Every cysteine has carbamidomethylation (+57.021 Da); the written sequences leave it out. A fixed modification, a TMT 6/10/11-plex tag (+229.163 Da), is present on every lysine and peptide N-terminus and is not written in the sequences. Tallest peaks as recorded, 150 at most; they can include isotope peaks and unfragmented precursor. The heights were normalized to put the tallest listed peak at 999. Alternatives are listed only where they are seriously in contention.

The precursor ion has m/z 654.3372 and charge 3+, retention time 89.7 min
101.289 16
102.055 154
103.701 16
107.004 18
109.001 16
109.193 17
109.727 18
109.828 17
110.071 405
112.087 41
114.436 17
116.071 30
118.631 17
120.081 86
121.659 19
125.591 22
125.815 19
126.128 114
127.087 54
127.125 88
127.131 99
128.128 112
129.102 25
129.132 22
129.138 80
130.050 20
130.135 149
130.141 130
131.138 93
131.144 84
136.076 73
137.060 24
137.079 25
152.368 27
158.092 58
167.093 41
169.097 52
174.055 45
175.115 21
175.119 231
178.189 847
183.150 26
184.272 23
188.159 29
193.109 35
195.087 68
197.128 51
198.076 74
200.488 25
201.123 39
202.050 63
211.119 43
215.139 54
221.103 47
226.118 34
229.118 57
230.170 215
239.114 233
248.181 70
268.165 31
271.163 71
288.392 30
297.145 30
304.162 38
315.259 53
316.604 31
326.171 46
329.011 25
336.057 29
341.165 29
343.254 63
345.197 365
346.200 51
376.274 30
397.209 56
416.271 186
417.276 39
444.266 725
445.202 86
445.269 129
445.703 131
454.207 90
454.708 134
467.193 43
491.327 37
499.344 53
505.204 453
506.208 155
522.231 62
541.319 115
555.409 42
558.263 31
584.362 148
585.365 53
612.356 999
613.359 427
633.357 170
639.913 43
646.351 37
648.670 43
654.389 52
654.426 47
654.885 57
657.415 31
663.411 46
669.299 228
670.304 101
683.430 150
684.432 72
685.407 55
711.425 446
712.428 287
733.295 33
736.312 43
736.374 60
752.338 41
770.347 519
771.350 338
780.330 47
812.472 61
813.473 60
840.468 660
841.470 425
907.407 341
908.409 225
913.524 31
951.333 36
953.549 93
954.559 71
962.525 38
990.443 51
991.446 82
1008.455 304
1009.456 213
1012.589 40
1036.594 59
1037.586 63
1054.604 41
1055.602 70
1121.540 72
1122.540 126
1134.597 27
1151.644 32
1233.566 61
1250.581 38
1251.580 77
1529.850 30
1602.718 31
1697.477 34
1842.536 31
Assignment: DVPAVEITHTFW[Dioxidation]ER
Confidence: 90%
Mods: dioxidation on W12; Elemental formula: C86[13C]4H134N21[15N]O27; Error: +0.2 ppm; Share of listed intensity explained: 73%; Cleavages seen: 13 of 13; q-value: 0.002; Protein: Amine oxidase [flavin-containing] A (MAOA, P21397); Residues: 480-493; Protein's organism: Homo sapiens; Neutral mass: 1959.990 Da
Annotated peaks: Imm-E = 102.055, Imm-H = 110.071, Imm-R-NH3 = 112.087, Imm-F = 120.081, reporter = 126.128, reporter = 127.125, reporter = 127.131, reporter = 128.128, reporter = 129.132, reporter = 129.138, reporter = 130.135, reporter = 130.141, reporter = 131.138, reporter = 131.144, y1-NH3+ = 158.092, int(PA) = 169.097, y1+ = 175.119, int(VP) = 197.128, int(VE-CO) = 201.123, int(TH-CO) = 211.119, int(IT) = 215.139, int(TH-H2O) = 221.103, int(VE) = 229.118, intact tag = 230.170, int(TH) = 239.114, int(VPA) = 268.165, y2+ = 304.162, b1+ = 345.197, b1+ isotope = 346.200, int(PAVE) = 397.209, a2+ = 416.271, a2+ isotope = 417.276, b2+ = 444.266, y6-H2O++ = 445.202, b2+ isotope = 445.269, y6++ = 454.207, int(TFW[Dioxidation]) = 467.193, y3-NH3+ = 505.204, y3-NH3+ isotope = 506.208, y3+ = 522.231, b3+ = 541.319, a4+ = 584.362, a4+ isotope = 585.365, b4+ = 612.356, b4+ isotope = 613.359, y4+ = 669.299, y4+ isotope = 670.304, a5+ = 683.430, a5+ isotope = 684.432, b5+ = 711.425, b5+ isotope = 712.428, y5-H2O+ = 752.338, y5+ = 770.347, y5+ isotope = 771.350, a6+ = 812.472, a6+ isotope = 813.473, b6+ = 840.468, b6+ isotope = 841.470, y6+ = 907.407, y6+ isotope = 908.409, b7+ = 953.549, b7+ isotope = 954.559, y7-H2O+ = 990.443, y7+ = 1008.455, y7+ isotope = 1009.456, b8-H2O+ = 1036.594, b8+ = 1054.604, y8+ = 1121.540, y9+ = 1250.581

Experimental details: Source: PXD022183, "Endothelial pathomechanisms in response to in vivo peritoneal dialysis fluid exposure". The sample was prepared from Homo sapiens. Proteolytic enzyme: trypsin. Spectra were acquired by HCD fragmentation; the instrument was Q Exactive.